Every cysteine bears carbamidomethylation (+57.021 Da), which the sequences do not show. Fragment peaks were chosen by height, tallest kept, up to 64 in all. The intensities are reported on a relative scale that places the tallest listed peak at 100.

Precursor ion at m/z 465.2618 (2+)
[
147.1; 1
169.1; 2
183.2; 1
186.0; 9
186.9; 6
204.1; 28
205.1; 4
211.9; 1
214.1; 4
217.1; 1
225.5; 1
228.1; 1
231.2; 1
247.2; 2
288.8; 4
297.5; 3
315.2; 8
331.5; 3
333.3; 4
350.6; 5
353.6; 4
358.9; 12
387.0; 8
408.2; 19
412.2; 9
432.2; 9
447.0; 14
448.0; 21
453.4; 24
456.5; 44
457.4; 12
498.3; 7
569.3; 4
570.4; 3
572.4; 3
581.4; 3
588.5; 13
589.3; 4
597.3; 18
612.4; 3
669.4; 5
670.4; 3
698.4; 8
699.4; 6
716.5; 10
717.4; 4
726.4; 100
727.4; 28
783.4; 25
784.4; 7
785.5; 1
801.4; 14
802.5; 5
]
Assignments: 147.1 y1; 204.1 y2; 214.1 b3; 315.2 y3-H2O; 333.3 y3; 358.9 y6^2; 408.2 y7^2; 432.2 y4; 456.5 precursor-H2O^2; 498.3 b5; 569.3 a6; 588.5 y5; 589.3 y5+i; 597.3 b6; 716.5 y6; 717.4 y6+i; 726.4 b7; 727.4 b7+i; 783.4 b8; 784.4 b8+i
Proposed peptide: GGVQRVEGK
ID confidence: very high
Mods: none
Calculated monoisotopic mass: 928.5090 Da
Precursor error: +0.0 ppm
Bonds covered: 7 of 8
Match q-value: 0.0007
Organism: Homo sapiens
Neutral mass: 928.509 Da

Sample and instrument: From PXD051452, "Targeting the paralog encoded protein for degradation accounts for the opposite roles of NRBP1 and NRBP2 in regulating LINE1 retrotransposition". In terms of species, the sample is from Homo sapiens. Recorded for this sample: strain: MCF-7; material: cells; extract: immunoprecipitate, in-gel trypsin digest. The digest was prepared with trypsin. The fragment scans are low resolution (about ±0.5 m/z).